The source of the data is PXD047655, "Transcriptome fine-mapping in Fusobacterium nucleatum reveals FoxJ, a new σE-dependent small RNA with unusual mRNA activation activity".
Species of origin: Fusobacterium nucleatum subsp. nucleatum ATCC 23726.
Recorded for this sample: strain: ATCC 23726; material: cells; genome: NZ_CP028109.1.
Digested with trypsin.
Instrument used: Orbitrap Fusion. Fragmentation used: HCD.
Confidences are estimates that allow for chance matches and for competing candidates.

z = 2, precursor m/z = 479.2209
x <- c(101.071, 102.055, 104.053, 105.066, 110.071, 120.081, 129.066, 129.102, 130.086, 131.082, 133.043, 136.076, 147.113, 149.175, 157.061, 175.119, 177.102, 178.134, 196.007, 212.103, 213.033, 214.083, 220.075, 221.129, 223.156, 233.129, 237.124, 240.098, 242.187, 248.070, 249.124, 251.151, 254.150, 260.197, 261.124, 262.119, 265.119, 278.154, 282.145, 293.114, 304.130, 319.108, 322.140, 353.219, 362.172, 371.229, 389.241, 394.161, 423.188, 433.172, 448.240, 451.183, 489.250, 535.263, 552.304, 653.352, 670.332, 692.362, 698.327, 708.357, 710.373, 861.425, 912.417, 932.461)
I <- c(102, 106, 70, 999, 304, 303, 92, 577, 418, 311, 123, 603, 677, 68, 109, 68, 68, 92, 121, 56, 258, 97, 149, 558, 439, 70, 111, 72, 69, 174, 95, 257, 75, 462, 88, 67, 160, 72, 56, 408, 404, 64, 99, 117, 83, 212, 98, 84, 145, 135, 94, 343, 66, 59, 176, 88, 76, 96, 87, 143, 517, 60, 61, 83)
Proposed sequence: SC[Carbamidomethyl]GTYEIK
Confidence: 0.99
Modified residues: carbamidomethylation on C2 | Elemental formula: C40H64N10O15S | Explained intensity: 45% | Backbone bonds with an ion: 6 of 7 | Measured neutral mass: 956.427 Da
Ions assigned:
| m/z | ion |
|---|---|
| 102.055 | imm. E |
| 129.102 | y1-H2O+ |
| 130.086 | y1-NH3+ |
| 133.043 | imm. C(cam) |
| 136.076 | imm. Y |
| 147.113 | y1+ |
| 220.075 | a2+ |
| 242.187 | y2-H2O+ |
| 248.070 | b2+ |
| 260.197 | y2+ |
| 304.130 | internal GTY-H2O |
| 319.108 | internal C[Carbamidomethyl]GT |
| 322.140 | internal GTY |
| 371.229 | y3-H2O+ |
| 389.241 | y3+ |
| 394.161 | internal TYE |
| 451.183 | internal GTYE |
| 552.304 | y4+ |
| 653.352 | y5+ |
| 692.362 | y6-H2O+ |
| 710.373 | y6+ |